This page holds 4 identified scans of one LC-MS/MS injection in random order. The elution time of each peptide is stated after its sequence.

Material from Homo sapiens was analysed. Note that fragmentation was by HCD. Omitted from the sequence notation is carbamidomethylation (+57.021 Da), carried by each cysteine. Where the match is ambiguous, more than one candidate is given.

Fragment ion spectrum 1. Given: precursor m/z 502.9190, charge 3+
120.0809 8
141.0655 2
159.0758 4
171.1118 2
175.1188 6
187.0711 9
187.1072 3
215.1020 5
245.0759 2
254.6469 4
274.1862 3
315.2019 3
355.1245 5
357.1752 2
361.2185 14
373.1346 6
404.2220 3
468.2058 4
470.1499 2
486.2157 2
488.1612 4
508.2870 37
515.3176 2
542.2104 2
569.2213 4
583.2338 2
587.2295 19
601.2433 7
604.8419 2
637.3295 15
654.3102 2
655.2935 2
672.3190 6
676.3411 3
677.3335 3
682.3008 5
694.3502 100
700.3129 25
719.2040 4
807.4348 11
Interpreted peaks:
175.1188,y(1) +R
274.1862,y(2) +V
361.2185,y(3) +S
508.2870,y(4) +F
254.6469,y(4)²⁺
637.3295,y(5) +E
694.3502,y(6) +G
807.4348,y(7) +L
404.2220,y(7)²⁺
215.1020,b(2) +VD
587.2295,b(6)
700.3129,b(7) +L
676.3411,y(6)-H2O
569.2213,b(6)-H2O
682.3008,b(7)-H2O
187.1072,a(2)
672.3190,a(7)
159.0758,int(EG-CO)
171.1118,int(LG)
187.0711,int(EG)
245.0759,int(DE)
357.1752,int(GADL)
373.1346,int(DEGA)
120.0809,immonium F
Proposed sequence: VDEGADLLGEFSVR (99%)
Recorded at 53.8 min

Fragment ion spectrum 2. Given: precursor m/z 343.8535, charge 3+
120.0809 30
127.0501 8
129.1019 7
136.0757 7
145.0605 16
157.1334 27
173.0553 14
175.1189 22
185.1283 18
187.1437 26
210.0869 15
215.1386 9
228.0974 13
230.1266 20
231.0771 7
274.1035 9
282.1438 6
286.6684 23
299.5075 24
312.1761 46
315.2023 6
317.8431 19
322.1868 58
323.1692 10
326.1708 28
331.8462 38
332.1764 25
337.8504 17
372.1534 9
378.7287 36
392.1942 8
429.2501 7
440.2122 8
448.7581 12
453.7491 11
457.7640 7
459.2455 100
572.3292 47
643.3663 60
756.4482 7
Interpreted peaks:
175.1189,y(1) +R
312.1761,y(2) +H
459.2455,y(3) +F
230.1266,y(3)²⁺
572.3292,y(4) +I
286.6684,y(4)²⁺
643.3663,y(5) +A
322.1868,y(5)²⁺
756.4482,y(6) +L
378.7287,y(6)²⁺
429.2501,y(7)²⁺ +T
457.7640,y(8)²⁺ +G
173.0553,b(2) +DG
274.1035,b(3) +T
448.7581,y(8)-H2O²⁺
440.2122,b(5)-H2O
145.0605,a(2)
337.8504,p-H2O³⁺
157.1334,int(LA-CO)
185.1283,int(LA)
187.1437,int(TL-CO)
215.1386,int(TL)
120.0809,immonium F
Proposed sequence: DGTLAIFHR (99%)
Recorded at 40.7 min

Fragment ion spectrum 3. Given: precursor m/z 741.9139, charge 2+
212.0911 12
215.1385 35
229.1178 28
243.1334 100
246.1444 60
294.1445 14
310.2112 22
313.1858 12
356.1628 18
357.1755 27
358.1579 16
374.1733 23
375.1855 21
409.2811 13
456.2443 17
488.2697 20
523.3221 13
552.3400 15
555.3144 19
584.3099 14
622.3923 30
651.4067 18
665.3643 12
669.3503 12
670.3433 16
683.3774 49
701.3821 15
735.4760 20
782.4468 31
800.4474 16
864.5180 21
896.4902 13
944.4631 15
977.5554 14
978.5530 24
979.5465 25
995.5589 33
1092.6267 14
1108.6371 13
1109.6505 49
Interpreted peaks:
246.1444,y(2) +NL
375.1855,y(3) +E
488.2697,y(4) +L
701.3821,y(6) +NV
800.4474,y(7) +V
1109.6505,y(10) +PLV
243.1334,b(2) +EL
374.1733,b(3) +M
584.3099,b(5) +PL
683.3774,b(6) +V
782.4468,b(7) +V
896.4902,b(8) +N
995.5589,b(9) +V
1108.6371,b(10) +L
229.1178,y(2)-NH3
357.1755,y(3)-H2O
358.1579,y(3)-NH3
1092.6267,y(10)-NH3
356.1628,b(3)-H2O
665.3643,b(6)-H2O
977.5554,b(9)-H2O
215.1385,a(2)
310.2112,int(PLV)
313.1858,int(VVN)
409.2811,int(PLVV)
456.2443,int(NVLE)
523.3221,int(PLVVN)
622.3923,int(PLVVNV)
Proposed sequence: ELMPLVVNVLENL (99%)
Recorded at 65.2 min

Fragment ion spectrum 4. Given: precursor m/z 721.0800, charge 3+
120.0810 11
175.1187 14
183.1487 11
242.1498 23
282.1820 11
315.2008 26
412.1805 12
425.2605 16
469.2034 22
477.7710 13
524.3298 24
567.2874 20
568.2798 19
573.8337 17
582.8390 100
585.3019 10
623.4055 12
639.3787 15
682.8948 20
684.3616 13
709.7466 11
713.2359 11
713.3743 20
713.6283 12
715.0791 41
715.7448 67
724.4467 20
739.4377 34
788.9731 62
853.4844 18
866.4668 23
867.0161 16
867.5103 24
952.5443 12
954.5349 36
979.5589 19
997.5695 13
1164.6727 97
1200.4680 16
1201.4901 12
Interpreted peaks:
175.1187,y(1) +R
425.2605,y(3) +LH
524.3298,y(4) +V
623.4055,y(5) +V
724.4467,y(6) +T
853.4844,y(7) +E
954.5349,y(8) +T
477.7710,y(8)²⁺
1164.6727,y(10) +PL
582.8390,y(10)²⁺
639.3787,y(11)²⁺ +I
682.8948,y(12)²⁺ +S
739.4377,y(13)²⁺ +I
788.9731,y(14)²⁺ +V
867.0161,y(16)²⁺ +GV
952.5443,y(18)²⁺ +GN
585.3019,b(7)
684.3616,b(8) +V
997.5695,b(11) +ISI
573.8337,y(10)-H2O²⁺
412.1805,b(5)-NH3
469.2034,b(6)-NH3
567.2874,b(7)-H2O
866.4668,b(10)-H2O
979.5589,b(11)-H2O
715.0791,p-H2O³⁺
867.5103,y(16)²⁺ isotope
Proposed sequence: VGTGNGVVISIPLTETVVLHR (99%)
Recorded at 55.7 min